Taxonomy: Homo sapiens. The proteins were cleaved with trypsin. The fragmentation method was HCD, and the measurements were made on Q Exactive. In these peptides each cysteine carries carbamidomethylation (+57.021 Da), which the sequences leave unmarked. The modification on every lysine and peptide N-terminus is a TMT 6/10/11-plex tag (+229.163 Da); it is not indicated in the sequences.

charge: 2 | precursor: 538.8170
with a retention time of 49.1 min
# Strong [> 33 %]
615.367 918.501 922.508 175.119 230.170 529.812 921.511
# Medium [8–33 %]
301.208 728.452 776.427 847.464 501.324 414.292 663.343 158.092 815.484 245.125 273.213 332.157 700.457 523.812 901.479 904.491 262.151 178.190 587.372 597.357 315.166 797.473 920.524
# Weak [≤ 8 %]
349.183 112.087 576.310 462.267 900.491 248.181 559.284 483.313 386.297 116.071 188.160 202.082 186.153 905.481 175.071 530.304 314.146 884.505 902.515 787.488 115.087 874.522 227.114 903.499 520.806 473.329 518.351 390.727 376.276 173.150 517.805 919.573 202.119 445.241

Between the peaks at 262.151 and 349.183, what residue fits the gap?
The gap comes to 87.032. The residue that fits is serine (S), residue mass 87.032.

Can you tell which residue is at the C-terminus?
The residue is arginine (R).

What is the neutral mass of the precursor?
The m/z less the proton mass (1.00728), all multiplied by 2, is 1075.619 Da.

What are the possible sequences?
ALSNLSSR [99%]

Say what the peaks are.
615.367 [b4], 175.119 [y1], 230.170 [cleaved tag], 529.812 [precursor-H2O^2+], 301.208 [b1], 728.452 [b5], 776.427 [y7], 501.324 [b3], 414.292 [b2], 663.343 [y6], 158.092 [y1-NH3], 815.484 [b6], 245.125 [y2-NH3], 273.213 [a1], 332.157 [y3-NH3], 700.457 [a5], 262.151 [y2], 587.372 [a4], 597.357 [b4-H2O], 315.166 [internal LSN], 797.473 [b6-H2O], 349.183 [y3], 112.087 [immonium R-NH3], 576.310 [y5], 462.267 [y4], 559.284 [y5-NH3], 483.313 [b3-H2O], 386.297 [a2], 202.082 [internal SN], 175.071 [internal SS], 530.304 [precursor-NH3^2+], 884.505 [b7-H2O], 902.515 [b7], 787.488 [a6], 874.522 [a7], 473.329 [a3], 445.241 [y4-NH3]

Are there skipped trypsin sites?
Missed sites: 0.

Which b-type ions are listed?
b1, b2, b3, b4, b5, b6 and b7.

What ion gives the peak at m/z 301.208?
What appears at m/z 301.208 is b1, namely the first residue (A), charge 1+.